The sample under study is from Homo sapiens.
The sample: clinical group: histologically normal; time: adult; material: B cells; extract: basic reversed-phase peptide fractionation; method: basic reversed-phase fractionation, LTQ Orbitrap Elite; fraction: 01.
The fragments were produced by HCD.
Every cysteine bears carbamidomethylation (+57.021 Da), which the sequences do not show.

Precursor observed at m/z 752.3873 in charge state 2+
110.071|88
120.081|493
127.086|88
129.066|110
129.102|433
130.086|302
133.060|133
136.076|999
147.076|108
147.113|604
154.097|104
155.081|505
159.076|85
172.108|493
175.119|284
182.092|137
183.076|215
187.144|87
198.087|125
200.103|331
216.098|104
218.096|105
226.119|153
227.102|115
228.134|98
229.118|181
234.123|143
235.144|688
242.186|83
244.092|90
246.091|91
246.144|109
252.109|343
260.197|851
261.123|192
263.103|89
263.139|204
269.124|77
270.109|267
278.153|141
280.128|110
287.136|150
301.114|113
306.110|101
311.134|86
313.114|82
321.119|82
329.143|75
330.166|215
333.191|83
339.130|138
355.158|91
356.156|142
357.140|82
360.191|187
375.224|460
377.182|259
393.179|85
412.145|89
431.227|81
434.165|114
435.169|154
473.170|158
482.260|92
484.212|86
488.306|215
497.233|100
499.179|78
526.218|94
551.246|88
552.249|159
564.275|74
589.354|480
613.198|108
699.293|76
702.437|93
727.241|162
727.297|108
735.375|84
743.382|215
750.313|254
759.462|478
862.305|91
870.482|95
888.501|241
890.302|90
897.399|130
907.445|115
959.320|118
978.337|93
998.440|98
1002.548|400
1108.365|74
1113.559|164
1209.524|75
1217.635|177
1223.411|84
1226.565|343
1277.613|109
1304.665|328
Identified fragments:
147.113 → y1+ +K
260.197 → y2+ +L
375.224 → y3+ +D
488.306 → y4+ +I
589.354 → y5+ +T
702.437 → y6+ +L
759.462 → y7+ +G
888.501 → y8+ +E
1002.548 → y9+ +N
1217.635 → y11+ +SQ
1304.665 → y12+ +S
200.103 → b2+ +QA
287.136 → b3+ +S
129.102 → y1-H2O+
130.086 → y1-NH3+
242.186 → y2-H2O+
182.092 → b2-H2O+
183.076 → b2-NH3+
269.124 → b3-H2O+
270.109 → b3-NH3+
356.156 → b4-H2O+
357.140 → b4-NH3+
484.212 → b5-H2O+
727.297 → b7-H2O+
897.399 → b9-H2O+
1226.565 → b12-H2O+
172.108 → a2+
743.382 → precursor-H2O++
159.076 → internal AS
198.087 → internal SQ-H2O
216.098 → internal SQ
229.118 → internal ID
244.092 → internal NE
301.114 → internal NEG
330.166 → internal TID
Candidate: QASSQNEGLTIDLK
Probability correct: 99%
PTMs: none; Error: +1.6 ppm; Matched intensity: 47%; Protein match: Non-POU domain-containing octamer-binding protein (NONO, Q15233); Taxon: Homo sapiens